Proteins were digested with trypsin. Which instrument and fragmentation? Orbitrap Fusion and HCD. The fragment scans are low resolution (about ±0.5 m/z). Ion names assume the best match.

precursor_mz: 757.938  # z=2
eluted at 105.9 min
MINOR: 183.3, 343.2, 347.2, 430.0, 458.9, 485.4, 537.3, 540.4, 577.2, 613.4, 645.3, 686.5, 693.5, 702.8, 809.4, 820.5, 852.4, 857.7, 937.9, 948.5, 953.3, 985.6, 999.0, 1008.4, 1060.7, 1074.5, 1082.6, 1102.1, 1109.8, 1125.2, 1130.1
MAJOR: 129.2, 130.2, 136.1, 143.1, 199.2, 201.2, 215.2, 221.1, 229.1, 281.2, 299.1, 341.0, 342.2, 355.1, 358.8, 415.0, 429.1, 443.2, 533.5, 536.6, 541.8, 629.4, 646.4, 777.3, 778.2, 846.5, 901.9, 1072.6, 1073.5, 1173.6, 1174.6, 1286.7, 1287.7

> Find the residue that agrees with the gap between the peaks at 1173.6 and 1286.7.
The observed gap, 113.1, agrees with the residue mass of leucine or isoleucine (L/I), 113.1.

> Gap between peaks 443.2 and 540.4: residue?
The two peaks differ by 97.2; this matches proline (P), residue mass 97.1.

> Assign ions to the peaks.
y3+ +LSK at 347.2, y5+ +SV at 533.5, y6+ +L at 646.4, y8+ +SI at 846.5, y10+ +PE at 1072.6, y11+ +T at 1173.6, y12+ +I at 1286.7, b2+ +VE at 229.1, b3+ +I at 342.2, b4+ +T at 443.2, b5+ +P at 540.4, y1-H2O+ at 129.2, y6-NH3+ at 629.4, a2+ at 201.2, y10+ isotope at 1073.5, y11+ isotope at 1174.6, y12+ isotope at 1287.7

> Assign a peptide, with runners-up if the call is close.
  VEITPESILSVLSK - high, 99%

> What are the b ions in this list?
b2, b3, b4 and b5.

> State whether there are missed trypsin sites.
Zero.

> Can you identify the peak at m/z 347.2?
At m/z 347.2: y3+, corresponding to the last 3 residues (LSK), charge 1+.